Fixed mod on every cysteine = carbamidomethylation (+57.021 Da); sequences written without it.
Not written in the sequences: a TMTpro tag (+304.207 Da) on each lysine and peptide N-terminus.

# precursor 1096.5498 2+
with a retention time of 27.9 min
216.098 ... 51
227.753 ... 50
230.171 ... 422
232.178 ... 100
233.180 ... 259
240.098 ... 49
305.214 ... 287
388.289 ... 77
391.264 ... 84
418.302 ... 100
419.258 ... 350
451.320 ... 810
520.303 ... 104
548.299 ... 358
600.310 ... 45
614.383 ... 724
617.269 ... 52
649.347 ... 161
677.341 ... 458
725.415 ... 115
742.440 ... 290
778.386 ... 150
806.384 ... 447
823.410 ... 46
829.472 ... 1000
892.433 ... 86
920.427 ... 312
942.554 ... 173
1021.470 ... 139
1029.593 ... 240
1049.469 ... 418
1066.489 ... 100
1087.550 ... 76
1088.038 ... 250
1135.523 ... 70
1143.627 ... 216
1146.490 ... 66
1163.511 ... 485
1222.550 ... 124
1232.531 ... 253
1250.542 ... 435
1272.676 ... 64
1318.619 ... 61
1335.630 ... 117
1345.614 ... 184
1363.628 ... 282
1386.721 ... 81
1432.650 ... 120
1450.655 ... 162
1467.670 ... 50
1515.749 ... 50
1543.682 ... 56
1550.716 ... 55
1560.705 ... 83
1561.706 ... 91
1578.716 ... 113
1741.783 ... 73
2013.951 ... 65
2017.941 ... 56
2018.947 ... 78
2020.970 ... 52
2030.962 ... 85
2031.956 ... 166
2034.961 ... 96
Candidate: NEEENENSISQYK, 99%
Molecular formula: C80[13C]14H148N20[15N]4O35; Protein: Small ribosomal subunit protein mS35 (MRPS35, P82673); Residues: 301-313; Measured neutral mass: 2191.085 Da; Residues the ladder does not order: none
Ions assigned: 829.472: y(4) | 451.320: y(1) | 614.383: y(2) | 1163.511: b(7) | 677.341: b(3) | 806.384: b(4) | 1250.542: b(8) | 1049.469: b(6) | 548.299: b(2) | 419.258: b(1) | 920.427: b(5) | 742.440: y(3) | 305.214: intact tag | 1363.628: b(9) | 1232.531: b(8)-18 | 1088.038: p-17(2+) | 1029.593: y(6) | 1143.627: y(7) | 1345.614: b(9)-18 | 942.554: y(5) | 1450.655: b(10) | 649.347: a(3) | 778.386: a(4) | 1021.470: a(6) | 1222.550: a(8) | 1432.650: b(10)-18 | 1335.630: a(9) | 725.415: y(3)-17 | 1578.716: b(11) | 520.303: a(2) | 1561.706: b(11)-18 iso1 | 892.433: a(5) | 391.264: a(1) | 1560.705: b(11)-18 | 1386.721: y(9) | 1087.550: p-18(2+) | 1741.783: b(12) | 1135.523: a(7) | 1146.490: b(7)-17 | 1272.676: y(8) | 1550.716: a(11) | 216.098: internal SQ | 1515.749: y(10)

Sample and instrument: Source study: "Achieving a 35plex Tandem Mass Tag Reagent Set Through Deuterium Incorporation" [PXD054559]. The sample originates from Homo sapiens. Protease for the digest: trypsin. The peptide ions were fragmented by HCD.